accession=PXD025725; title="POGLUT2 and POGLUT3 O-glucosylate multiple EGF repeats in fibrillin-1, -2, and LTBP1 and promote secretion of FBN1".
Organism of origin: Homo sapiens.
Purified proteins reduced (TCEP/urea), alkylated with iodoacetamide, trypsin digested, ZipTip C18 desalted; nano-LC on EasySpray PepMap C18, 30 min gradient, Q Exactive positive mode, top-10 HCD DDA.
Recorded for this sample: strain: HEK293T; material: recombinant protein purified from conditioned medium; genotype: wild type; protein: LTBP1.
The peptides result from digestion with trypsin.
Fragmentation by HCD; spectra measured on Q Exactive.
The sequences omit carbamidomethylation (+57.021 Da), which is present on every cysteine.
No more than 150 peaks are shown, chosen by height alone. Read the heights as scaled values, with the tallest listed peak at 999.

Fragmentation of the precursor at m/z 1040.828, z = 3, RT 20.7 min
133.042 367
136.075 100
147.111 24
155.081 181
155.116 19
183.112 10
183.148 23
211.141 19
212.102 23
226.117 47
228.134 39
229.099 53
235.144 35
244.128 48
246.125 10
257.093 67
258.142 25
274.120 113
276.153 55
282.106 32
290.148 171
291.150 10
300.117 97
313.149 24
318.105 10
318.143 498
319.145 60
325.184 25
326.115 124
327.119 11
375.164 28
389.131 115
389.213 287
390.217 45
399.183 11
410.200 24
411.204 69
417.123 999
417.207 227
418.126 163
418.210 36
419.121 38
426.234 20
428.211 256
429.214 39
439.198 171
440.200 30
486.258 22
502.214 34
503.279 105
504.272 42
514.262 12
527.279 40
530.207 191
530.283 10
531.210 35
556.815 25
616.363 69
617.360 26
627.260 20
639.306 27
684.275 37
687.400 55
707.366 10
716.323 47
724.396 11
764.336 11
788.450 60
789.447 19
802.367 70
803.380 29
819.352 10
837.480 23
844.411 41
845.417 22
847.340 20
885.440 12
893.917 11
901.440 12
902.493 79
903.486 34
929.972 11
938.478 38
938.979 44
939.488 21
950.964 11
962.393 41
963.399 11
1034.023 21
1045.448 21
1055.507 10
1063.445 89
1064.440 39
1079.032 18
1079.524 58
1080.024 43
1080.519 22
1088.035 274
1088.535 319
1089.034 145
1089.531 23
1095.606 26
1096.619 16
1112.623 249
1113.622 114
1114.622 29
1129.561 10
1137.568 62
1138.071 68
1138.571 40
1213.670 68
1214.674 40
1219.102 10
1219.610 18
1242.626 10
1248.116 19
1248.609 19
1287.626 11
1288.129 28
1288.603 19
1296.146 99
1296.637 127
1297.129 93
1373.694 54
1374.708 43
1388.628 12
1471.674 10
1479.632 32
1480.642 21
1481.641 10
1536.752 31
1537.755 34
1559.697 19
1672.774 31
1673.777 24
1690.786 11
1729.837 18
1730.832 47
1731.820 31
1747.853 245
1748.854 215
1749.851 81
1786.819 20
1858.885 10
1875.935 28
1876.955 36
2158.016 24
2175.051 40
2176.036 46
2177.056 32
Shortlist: unknown
Measured neutral mass: 3119.462 Da